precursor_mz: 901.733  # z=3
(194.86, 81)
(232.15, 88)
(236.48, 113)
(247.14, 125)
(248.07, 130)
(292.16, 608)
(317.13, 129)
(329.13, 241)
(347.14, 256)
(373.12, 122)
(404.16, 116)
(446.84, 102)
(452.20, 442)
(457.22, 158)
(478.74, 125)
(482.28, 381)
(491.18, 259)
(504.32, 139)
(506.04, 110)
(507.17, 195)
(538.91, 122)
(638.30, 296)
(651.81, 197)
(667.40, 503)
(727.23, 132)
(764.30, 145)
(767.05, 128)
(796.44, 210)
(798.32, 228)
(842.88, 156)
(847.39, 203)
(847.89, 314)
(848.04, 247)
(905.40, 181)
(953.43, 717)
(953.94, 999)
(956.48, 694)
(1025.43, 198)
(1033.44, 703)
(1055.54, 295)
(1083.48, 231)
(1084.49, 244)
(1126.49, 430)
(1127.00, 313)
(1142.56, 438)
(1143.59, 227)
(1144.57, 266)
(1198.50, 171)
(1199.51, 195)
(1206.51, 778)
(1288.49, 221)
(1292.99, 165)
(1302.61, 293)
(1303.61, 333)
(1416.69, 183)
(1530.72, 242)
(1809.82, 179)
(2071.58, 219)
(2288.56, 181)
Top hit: YKC[+57.0215]SVC[+57.0215]PDYDLC[+57.0215]SVC[+57.0215]EGKGLHR
Estimated probability: 99%
Modified residues: carbamidomethylation on C3, carbamidomethylation on C6, carbamidomethylation on C12 and carbamidomethylation on C15
Formula: C112H175N33O37S4
Monoisotopic mass: 2702.1709 Da
Intensity explained: 68%
Cleavages seen: 14 of 21
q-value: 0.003
Protein match: Sequestosome-1 (SQSTM1, Q13501)
Organism: Homo sapiens
Neutral mass: 2702.177 Da
Order taken from the database: Y1-K2, S4-V5, P7-D8, G17-K18, G19-R22
Fragment ions: int(C[+57.0215]S) = 248.07, b2 = 292.16, int(C[+57.0215]SV-H2O) = 329.13, int(C[+57.0215]SV) = 347.14, b3 = 452.20, y8++ = 478.74, y4 = 482.28, int(PDYD) = 491.18, int(C[+57.0215]SVC[+57.0215]) = 507.17, b5 = 638.30, y11++ = 651.81, y6 = 667.40, y7 = 796.44, b6 = 798.32, y14++ = 847.39, y14++ M+1 = 847.89, y16++ = 953.43, y16++ M+1 = 953.94, y8 = 956.48, y17++ = 1033.44, y9 = 1055.54, y19++ = 1126.49, y10 = 1142.56, y20++ = 1206.51, b10 = 1288.49, y11 = 1302.61, y11 M+1 = 1303.61, y13 = 1530.72

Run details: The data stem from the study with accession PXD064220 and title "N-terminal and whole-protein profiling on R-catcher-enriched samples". The origin of the sample is Homo sapiens. Recorded for this sample: material: cell line lysate, R-catcher-enriched proteins; treatment: R-catcher pull-down (N-terminal arginylation binder); extract: whole-protein tryptic digest, high-pH RPLC fractionated; fraction: high-pH fraction 03. Proteins were cut into peptides with trypsin. MS instrument: Q Exactive | fragmentation: HCD.